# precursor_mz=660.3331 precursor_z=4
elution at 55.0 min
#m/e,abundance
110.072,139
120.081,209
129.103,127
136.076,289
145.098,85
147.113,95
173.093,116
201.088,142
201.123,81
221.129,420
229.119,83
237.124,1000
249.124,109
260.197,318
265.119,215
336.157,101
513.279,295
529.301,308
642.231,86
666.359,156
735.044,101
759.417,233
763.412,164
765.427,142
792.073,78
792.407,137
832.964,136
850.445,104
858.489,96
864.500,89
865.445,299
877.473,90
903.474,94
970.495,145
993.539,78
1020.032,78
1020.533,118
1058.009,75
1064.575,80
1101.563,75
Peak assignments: [(147.113, "y(1)"), (260.197, "y(2)"), (529.301, "y(5)"), (666.359, "y(6)"), (765.427, "y(7)"), (864.500, "y(8)"), (993.539, "y(9)"), (1064.575, "y(10)"), (763.412, "y(14)²⁺"), (970.495, "y(17)²⁺"), (1020.032, "y(18)²⁺"), (1101.563, "y(19)²⁺"), (792.073, "y(21)³⁺"), (265.119, "b(2)"), (129.103, "y(1)-H2O"), (237.124, "a(2)"), (145.098, "internal TA-CO"), (173.093, "internal TA"), (201.088, "internal AE"), (201.123, "internal EV-CO"), (229.119, "internal EV"), (336.157, "internal YTA"), (110.072, "immonium H"), (120.081, "immonium F"), (136.076, "immonium Y"), (792.407, "y(21)³⁺ iso1"), (1020.533, "y(18)²⁺ iso1")]
Match: TYTAYVD[+57.0215]LEKDFAAEVVHPGDLK
Confidence: low
Alternatives: TYTAYVDLE[+57.0215]KDFAAEVVHPGDLK (very low); TYTAYVDLEKD[+57.0215]FAAEVVHPGDLK (very low)
Neutral mass: 2637.303 Da

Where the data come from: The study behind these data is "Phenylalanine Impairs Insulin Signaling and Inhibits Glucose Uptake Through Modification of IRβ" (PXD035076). The sample was prepared from Homo sapiens. The study asks whether phenylalanine impairs insulin signalling by modifying the insulin receptor. FLAG-tagged insulin receptor was expressed in HepG2 cells grown without or with methyl-phenylalanine, immunoprecipitated and analysed by LC-MS/MS to detect phenylalanylation of lysine 1057/1079 of the receptor beta chain. Conditions of this sample: strain: HepG2; material: cells; genotype: ectopic expression of FLAG-tagged insulin receptor; extract: anti-FLAG immunoprecipitation of insulin receptor, on-bead trypsin digest. Proteins were cut into peptides with trypsin. The mass spectrometer used was Orbitrap Fusion Lumos, with HCD as the fragmentation method.